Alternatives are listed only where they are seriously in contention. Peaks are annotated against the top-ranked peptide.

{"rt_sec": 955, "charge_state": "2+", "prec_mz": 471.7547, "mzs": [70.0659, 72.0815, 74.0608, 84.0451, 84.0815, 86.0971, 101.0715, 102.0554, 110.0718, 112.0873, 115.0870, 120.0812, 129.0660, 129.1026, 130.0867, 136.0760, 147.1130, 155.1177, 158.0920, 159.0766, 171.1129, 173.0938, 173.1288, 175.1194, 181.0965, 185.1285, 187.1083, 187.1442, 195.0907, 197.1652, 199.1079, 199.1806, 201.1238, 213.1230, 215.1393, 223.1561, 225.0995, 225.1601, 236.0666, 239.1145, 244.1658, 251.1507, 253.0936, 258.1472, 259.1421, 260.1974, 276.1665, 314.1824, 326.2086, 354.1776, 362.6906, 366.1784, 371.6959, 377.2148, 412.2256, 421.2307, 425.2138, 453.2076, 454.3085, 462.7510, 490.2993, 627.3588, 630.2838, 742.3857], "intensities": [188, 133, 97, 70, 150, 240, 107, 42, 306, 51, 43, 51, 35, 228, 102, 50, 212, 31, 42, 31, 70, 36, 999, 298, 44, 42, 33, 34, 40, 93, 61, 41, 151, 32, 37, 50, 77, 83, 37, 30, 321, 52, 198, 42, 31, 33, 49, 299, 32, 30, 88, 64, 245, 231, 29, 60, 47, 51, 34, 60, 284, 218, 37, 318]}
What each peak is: 175.1194 = y1+ +R, 276.1665 = y2+ +T, 377.2148 = y3+ +T, 490.2993 = y4+ +I, 627.3588 = y5+ +H, 314.1824 = y5++, 742.3857 = y6+ +D, 371.6959 = y6++, 421.2307 = y7++ +V, 201.1238 = b2+ +TV, 453.2076 = b4+ +DH, 158.0920 = y1-NH3+, 259.1421 = y2-NH3+, 362.6906 = y6-H2O++, 412.2256 = y7-H2O++, 74.0608 = a1+, 173.1288 = a2+, 425.2138 = a4+, 462.7510 = parent-H2O++, 187.1442 = internal-IT-CO, 215.1393 = internal-IT, 223.1561 = internal-HI-CO, 225.0995 = internal-DH-CO, 251.1507 = internal-HI, 253.0936 = internal-DH, 366.1784 = internal-DHI, 72.0815 = Imm-V, 86.0971 = Imm-L/I, 110.0718 = Imm-H, 112.0873 = Imm-R-NH3
Putative peptide: TVDHITTR [99%]
Mods: none
Elemental formula: C39H67N13O14
Monoisotopic mass: 941.4930 Da
Error: +1.9 ppm
Matched intensity: 66%
Cleavages seen: 7 of 7
Protein match: Very long-chain specific acyl-CoA dehydrogenase, mitochondrial (acdh-12, Q19057)
Protein positions: 327-334
Taxon: Caenorhabditis elegans

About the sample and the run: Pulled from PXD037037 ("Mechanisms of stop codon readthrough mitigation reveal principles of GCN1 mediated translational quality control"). Organisms in this study: Caenorhabditis elegans and Homo sapiens. The sample was digested using trypsin. The peptide ions were fragmented by HCD; the mass spectrometer was Q Exactive HF.